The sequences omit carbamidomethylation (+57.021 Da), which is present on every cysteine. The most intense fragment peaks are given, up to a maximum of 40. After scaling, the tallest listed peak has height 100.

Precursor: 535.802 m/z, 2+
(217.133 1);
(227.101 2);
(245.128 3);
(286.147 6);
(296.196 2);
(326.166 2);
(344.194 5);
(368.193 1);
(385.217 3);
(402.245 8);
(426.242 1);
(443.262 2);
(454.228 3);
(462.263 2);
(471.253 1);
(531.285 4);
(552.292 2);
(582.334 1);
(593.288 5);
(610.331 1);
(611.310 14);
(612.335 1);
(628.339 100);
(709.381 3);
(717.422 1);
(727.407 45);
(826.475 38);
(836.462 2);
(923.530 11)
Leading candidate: FPVVPEVQR
ID confidence: 0.99
PTMs: none | Calculated monoisotopic mass: 1069.5920 Da | Share of listed intensity explained: 92% | Cleavages seen: 6 of 8 | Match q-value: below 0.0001 | Neutral mass: 1069.589 Da | Residues the ladder does not order: V7-R9
Peak identities: y5+ (628.339), y6+ (727.407), y7+ (826.475), y5-NH3+ (611.310), y8+ (923.530), y3+ (402.245), y2-NH3+ (286.147), b3+ (344.194), y4+ (531.285), b2+ (245.128), y3-NH3+ (385.217), int PEVQ (454.228), int PVV (296.196), b4+ (443.262), int PE (227.101), y8++ (462.263), a2+ (217.133), y5-H2O+ (610.331)

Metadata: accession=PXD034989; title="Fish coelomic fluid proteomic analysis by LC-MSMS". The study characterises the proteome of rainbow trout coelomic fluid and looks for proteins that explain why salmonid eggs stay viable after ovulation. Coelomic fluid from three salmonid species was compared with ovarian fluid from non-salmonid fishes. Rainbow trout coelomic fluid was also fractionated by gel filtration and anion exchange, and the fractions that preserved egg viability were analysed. Peptides were generated by digestion with trypsin. The peptides were measured on timsTOF Pro.